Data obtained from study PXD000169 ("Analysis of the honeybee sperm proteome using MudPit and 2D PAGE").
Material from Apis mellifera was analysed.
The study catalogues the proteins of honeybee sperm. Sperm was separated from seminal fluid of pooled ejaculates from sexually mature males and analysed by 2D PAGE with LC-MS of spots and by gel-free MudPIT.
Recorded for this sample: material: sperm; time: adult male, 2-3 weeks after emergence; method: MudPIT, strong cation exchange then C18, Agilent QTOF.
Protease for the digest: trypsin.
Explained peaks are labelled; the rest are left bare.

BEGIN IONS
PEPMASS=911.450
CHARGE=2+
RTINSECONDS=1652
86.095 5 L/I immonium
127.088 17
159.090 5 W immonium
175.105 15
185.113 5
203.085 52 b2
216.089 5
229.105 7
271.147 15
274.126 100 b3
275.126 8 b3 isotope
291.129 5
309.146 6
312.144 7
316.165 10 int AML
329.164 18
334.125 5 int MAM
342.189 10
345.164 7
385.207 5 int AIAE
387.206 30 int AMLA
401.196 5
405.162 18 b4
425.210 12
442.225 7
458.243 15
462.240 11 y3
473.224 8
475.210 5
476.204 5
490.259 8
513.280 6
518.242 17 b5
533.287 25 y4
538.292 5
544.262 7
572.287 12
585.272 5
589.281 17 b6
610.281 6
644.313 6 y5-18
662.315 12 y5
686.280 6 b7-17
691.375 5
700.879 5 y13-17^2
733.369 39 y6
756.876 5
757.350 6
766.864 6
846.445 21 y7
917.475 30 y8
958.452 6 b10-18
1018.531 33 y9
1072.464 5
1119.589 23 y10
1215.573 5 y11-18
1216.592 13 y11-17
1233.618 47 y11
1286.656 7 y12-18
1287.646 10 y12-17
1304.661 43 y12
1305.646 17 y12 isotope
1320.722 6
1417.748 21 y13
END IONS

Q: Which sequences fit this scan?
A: AMAMLANTTAIAEAWTR (confidence 99%)